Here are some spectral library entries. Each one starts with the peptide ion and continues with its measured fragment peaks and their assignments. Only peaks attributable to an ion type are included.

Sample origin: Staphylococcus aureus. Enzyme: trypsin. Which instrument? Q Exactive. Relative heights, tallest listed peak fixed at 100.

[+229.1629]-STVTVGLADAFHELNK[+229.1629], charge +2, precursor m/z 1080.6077
230.170 (rel. 100) (intact tag)
618.366 (rel. 69) (b4)
1443.779 (rel. 51) (y11)
517.319 (rel. 46) (b3)
1073.604 (rel. 46) (b9)
1087.610 (rel. 44) (y7)
418.250 (rel. 43) (b2)
774.456 (rel. 43) (b6)
869.504 (rel. 42) (y5)
603.403 (rel. 42) (y3)
717.434 (rel. 38) (b5)
732.446 (rel. 36) (y4)
376.276 (rel. 30) (y1)
887.540 (rel. 28) (b7)
1557.812 (rel. 27) (b13)
699.424 (rel. 26) (b5-18)
1643.896 (rel. 24) (y13)
1273.674 (rel. 24) (y9)
1291.709 (rel. 23) (b11)
1144.642 (rel. 21) (b10)
317.202 (rel. 21) (b1)
489.323 (rel. 19) (a3)
1202.636 (rel. 19) (y8)
1016.572 (rel. 19) (y6)
600.356 (rel. 17) (b4-18)
1542.849 (rel. 16) (y12)
958.578 (rel. 16) (b8)
110.071 (rel. 14) (immonium H)
689.440 (rel. 13) (a5)
473.293 (rel. 11) (y2-17)
1784.938 (rel. 9) (b15)
1428.770 (rel. 9) (b12)
1386.760 (rel. 9) (y10)
859.544 (rel. 9) (a7)
390.255 (rel. 8) (a2)
499.308 (rel. 7) (b3-18)
714.888 (rel. 7) (b12^2)
1263.720 (rel. 6) (a11)
590.371 (rel. 6) (a4)
1742.963 (rel. 6) (y14)
Confidence: very strong

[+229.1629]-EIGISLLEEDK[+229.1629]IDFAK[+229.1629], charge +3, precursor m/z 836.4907
230.170 (rel. 100) (intact tag)
1179.750 (rel. 71) (y6)
359.213 (rel. 67) (b1)
594.381 (rel. 66) (y3)
376.276 (rel. 39) (y1)
529.318 (rel. 36) (b3)
1914.081 (rel. 35) (b13)
709.408 (rel. 32) (y4)
472.297 (rel. 29) (b2)
729.434 (rel. 26) (b5)
642.402 (rel. 26) (b4)
1328.714 (rel. 26) (b10)
331.218 (rel. 21) (a1)
447.313 (rel. 18) (y2)
842.518 (rel. 18) (b6)
822.492 (rel. 16) (y5)
1866.064 (rel. 16) (y12)
2036.168 (rel. 15) (y14)
1294.777 (rel. 15) (y7)
1685.966 (rel. 14) (b11)
1665.947 (rel. 14) (y10)
955.603 (rel. 13) (b7)
444.302 (rel. 13) (a2)
1552.862 (rel. 12) (y9)
614.407 (rel. 12) (a4)
2149.253 (rel. 12) (y15)
1084.648 (rel. 11) (b8)
586.376 (rel. 9) (int. DK[+229.1629]I)
1213.688 (rel. 7) (b9)
1799.055 (rel. 6) (b12)
1779.032 (rel. 6) (y11)
2132.206 (rel. 6) (b15)
120.081 (rel. 6) (immonium F)
2061.149 (rel. 5) (b14)
1979.145 (rel. 4) (y13)
1771.059 (rel. 3) (a12)
Confidence: very strong

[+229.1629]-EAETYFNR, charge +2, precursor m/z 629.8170
660.340 (rel. 100) (b4)
230.170 (rel. 92) (intact tag)
175.119 (rel. 88) (y1)
120.081 (rel. 86) (immonium F)
823.403 (rel. 77) (b5)
136.076 (rel. 69) (immonium Y)
900.420 (rel. 58) (y7)
559.292 (rel. 56) (b3)
700.341 (rel. 41) (y5)
359.212 (rel. 38) (b1)
272.135 (rel. 35) (y2-17)
331.217 (rel. 29) (a1)
795.407 (rel. 26) (a5)
642.330 (rel. 24) (b4-18)
112.087 (rel. 24) (immonium R-17)
970.469 (rel. 23) (b6)
158.092 (rel. 22) (y1-17)
430.249 (rel. 22) (b2)
805.392 (rel. 19) (b5-18)
599.293 (rel. 14) (y4)
419.204 (rel. 13) (y3-17)
632.345 (rel. 12) (a4)
829.381 (rel. 11) (y6)
531.297 (rel. 11) (a3)
942.476 (rel. 10) (a6)
289.161 (rel. 9) (y2)
262.119 (rel. 9) (int. FN)
402.254 (rel. 7) (a2)
436.230 (rel. 7) (y3)
265.118 (rel. 6) (int. TY)
302.134 (rel. 5) (int. AET)
201.087 (rel. 5) (int. AE)
582.263 (rel. 5) (y4-17)
Confidence: very strong

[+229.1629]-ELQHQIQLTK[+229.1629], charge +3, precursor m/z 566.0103
600.354 (rel. 100) (b3)
110.071 (rel. 73) (immonium H)
865.472 (rel. 71) (b5)
737.413 (rel. 66) (b4)
477.323 (rel. 48) (y2)
590.407 (rel. 41) (y3)
718.465 (rel. 38) (y4)
101.071 (rel. 26) (immonium Q)
376.275 (rel. 25) (y1)
831.549 (rel. 24) (y5)
709.419 (rel. 23) (a4)
230.170 (rel. 20) (intact tag)
701.439 (rel. 19) (y4-17)
837.477 (rel. 14) (a5)
359.212 (rel. 12) (b1)
572.359 (rel. 12) (a3)
978.556 (rel. 10) (b6)
700.455 (rel. 10) (y4-18)
266.124 (rel. 8) (int. QH)
214.155 (rel. 7) (int. LQ-28)
242.150 (rel. 7) (int. LQ)
1106.615 (rel. 6) (b7)
848.445 (rel. 5) (b5-17)
942.581 (rel. 5) (y6-17)
950.561 (rel. 4) (a6)
444.301 (rel. 4) (a2)
1089.587 (rel. 4) (b7-17)
959.608 (rel. 3) (y6)
961.527 (rel. 2) (b6-17)
331.217 (rel. 2) (a1)
941.595 (rel. 2) (y6-18)
459.312 (rel. 2) (y2-18)
424.235 (rel. 1) (b5-18^2)
Confidence: very strong

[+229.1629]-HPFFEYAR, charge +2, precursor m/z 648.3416
230.170 (rel. 100) (intact tag)
929.451 (rel. 98) (y7)
367.229 (rel. 52) (b1)
339.234 (rel. 35) (a1)
175.119 (rel. 29) (y1)
887.462 (rel. 19) (b5)
409.219 (rel. 17) (y3)
521.239 (rel. 16) (y4-17)
245.128 (rel. 14) (int. PF)
392.195 (rel. 14) (y3-17)
611.350 (rel. 12) (b3)
120.081 (rel. 11) (immonium F)
136.076 (rel. 11) (immonium Y)
583.355 (rel. 11) (a3)
912.427 (rel. 10) (y7-17)
217.134 (rel. 9) (int. PF-28)
758.419 (rel. 8) (b4)
832.398 (rel. 7) (y6)
684.302 (rel. 7) (int. PFFEY)
158.092 (rel. 6) (y1-17)
110.072 (rel. 6) (immonium H)
685.331 (rel. 6) (y5)
277.118 (rel. 6) (int. FE)
229.130 (rel. 6) (y2-17)
730.424 (rel. 5) (a4)
859.465 (rel. 4) (a5)
755.340 (rel. 4) (int. PFFEYA)
112.087 (rel. 4) (immonium R-17)
440.182 (rel. 4) (int. FEY)
911.439 (rel. 4) (y7-18)
246.156 (rel. 3) (y2)
1050.525 (rel. 3) (b6)
424.187 (rel. 3) (int. FFE)
538.263 (rel. 3) (y4)
235.108 (rel. 3) (int. YA)
668.306 (rel. 2) (y5-17)
1022.531 (rel. 2) (a6)
207.113 (rel. 2) (int. YA-28)
295.144 (rel. 2) (int. FF)
Confidence: very strong

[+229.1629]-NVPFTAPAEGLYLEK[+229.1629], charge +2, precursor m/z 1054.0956
344.213 (rel. 100) (b1)
443.282 (rel. 89) (b2)
230.170 (rel. 68) (intact tag)
415.286 (rel. 63) (a2)
376.276 (rel. 39) (y1)
1248.704 (rel. 32) (y9)
859.487 (rel. 17) (b6)
505.318 (rel. 17) (y2)
618.402 (rel. 16) (y3)
781.465 (rel. 15) (y4)
951.570 (rel. 15) (y6)
788.450 (rel. 15) (b5)
1664.909 (rel. 11) (y13)
1319.745 (rel. 11) (y10)
316.218 (rel. 10) (a1)
687.402 (rel. 10) (b4)
120.081 (rel. 7) (immonium F)
136.076 (rel. 7) (immonium Y)
1080.614 (rel. 6) (y7)
659.406 (rel. 5) (a4)
831.492 (rel. 5) (a6)
1138.606 (rel. 5) (b9-18)
346.175 (rel. 4) (int. PFT)
355.161 (rel. 4) (int. PAEG)
298.140 (rel. 4) (int. PAE)
631.309 (rel. 4) (int. PAEGLY)
841.479 (rel. 4) (b6-18)
417.213 (rel. 4) (int. PFTA)
540.334 (rel. 4) (b3)
1420.785 (rel. 3) (y11)
760.457 (rel. 3) (a5)
Confidence: very strong